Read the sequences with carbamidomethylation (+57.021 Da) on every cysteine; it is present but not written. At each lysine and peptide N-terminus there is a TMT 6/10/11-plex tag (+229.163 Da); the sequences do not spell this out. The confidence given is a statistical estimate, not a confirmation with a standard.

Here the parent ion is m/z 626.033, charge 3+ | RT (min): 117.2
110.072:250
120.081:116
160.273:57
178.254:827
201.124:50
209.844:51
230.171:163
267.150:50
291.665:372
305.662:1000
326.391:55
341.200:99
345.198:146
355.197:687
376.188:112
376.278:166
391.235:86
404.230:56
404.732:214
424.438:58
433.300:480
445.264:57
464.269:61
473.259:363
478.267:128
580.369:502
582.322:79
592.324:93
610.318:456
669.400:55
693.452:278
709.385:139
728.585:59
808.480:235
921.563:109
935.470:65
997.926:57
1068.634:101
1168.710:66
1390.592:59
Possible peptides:
1) N(deam)GAHVVFLDIFGK: 0.99
Modified residues: deamidation on N1
Molecular formula: C83[13C]8H140N18[15N]2O22
Theoretical neutral mass: 1875.0660 Da
Matched intensity: 73%
Cleavages seen: 11 of 12
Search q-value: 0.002
Protein's organism: Desulfitobacterium hafniense
Measured neutral mass: 1875.077 Da
Order taken from the database: G2-A3
Matched peaks:
  376.278 y1
  433.300 y2
  580.369 y3
  693.452 y4
  808.480 y5
  921.563 y6
  1068.634 y7
  345.198 b1
  473.259 b3
  610.318 b4
  305.662 b4²⁺
  709.385 b5
  355.197 b5²⁺
  404.732 b6²⁺
  478.267 b7²⁺
  592.324 b9²⁺
  445.264 a3
  582.322 a4
  376.188 FLD internal
  110.072 imm(H)
  120.081 imm(F)
  230.171 tag ion

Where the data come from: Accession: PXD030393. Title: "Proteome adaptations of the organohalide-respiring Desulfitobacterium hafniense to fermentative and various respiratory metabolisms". Source organism: Desulfitobacterium hafniense DCB-2. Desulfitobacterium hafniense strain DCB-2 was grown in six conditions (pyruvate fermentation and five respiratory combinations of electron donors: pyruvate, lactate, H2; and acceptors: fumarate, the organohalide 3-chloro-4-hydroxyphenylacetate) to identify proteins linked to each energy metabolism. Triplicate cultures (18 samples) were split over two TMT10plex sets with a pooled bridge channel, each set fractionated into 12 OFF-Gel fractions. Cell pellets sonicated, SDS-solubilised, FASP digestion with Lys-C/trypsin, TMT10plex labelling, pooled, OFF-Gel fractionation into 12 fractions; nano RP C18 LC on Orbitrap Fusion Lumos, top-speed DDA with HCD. Sample conditions: strain: DCB-2; material: cells; extract: OFF-Gel peptide fraction; fraction: 04. Enzyme used for proteolysis: trypsin. Acquisition: HCD on Orbitrap Fusion Lumos.